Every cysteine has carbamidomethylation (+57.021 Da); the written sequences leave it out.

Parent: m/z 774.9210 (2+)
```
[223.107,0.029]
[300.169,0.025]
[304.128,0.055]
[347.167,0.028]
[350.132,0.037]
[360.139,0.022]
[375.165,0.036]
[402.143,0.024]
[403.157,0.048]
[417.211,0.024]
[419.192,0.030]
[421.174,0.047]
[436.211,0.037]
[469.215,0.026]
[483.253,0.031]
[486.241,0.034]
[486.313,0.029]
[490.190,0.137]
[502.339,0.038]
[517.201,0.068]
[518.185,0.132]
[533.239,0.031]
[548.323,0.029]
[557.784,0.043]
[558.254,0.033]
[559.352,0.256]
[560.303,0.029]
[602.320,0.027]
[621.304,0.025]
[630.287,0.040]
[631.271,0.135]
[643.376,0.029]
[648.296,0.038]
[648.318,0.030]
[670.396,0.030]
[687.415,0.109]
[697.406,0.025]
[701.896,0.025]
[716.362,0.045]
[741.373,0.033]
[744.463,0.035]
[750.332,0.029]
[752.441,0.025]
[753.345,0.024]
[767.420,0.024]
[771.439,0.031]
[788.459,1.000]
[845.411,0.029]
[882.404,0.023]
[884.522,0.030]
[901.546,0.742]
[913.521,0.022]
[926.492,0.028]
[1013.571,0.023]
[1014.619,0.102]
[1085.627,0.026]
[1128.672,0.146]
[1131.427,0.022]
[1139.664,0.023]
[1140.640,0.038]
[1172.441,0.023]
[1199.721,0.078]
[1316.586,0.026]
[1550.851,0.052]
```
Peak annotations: 502.339 (y4), 559.352 (y5), 687.415 (y6), 788.459 (y7), 901.546 (y8), 1014.619 (y9), 1128.672 (y10), 1199.721 (y11), 350.132 (b3), 421.174 (b4), 648.296 (b6), 670.396 (y6-NH3), 771.439 (y7-NH3), 884.522 (y8-NH3), 701.896 (y13-NH3^2), 403.157 (b4-H2O), 517.201 (b5-H2O), 518.185 (b5-NH3), 630.287 (b6-H2O), 631.271 (b6-NH3), 845.411 (b8-NH3)
Shortlist:
  EGYANLITQGTILR - firm
Calculated monoisotopic mass: 1547.8308 Da
Precursor mass error: -2.1 ppm
Bonds covered: 8 of 13
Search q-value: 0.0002
From protein: Phospholipid-transporting ATPase IK (Atp8b3, Q6UQ17)

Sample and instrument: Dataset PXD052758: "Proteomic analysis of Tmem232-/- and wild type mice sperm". Sample: Mus musculus. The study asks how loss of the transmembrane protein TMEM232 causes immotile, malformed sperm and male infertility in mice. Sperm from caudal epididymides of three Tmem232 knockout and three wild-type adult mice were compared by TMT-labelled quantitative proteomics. Conditions of this sample: material: sperm from caudal epididymis; time: 8 weeks old; multiplexed genotypes: Tmem232 knockout and wild type. Protease for the digest: trypsin. Acquired on timsTOF Pro. Fragment m/z values are singly charged equivalents where a charge could be assigned, and as recorded otherwise.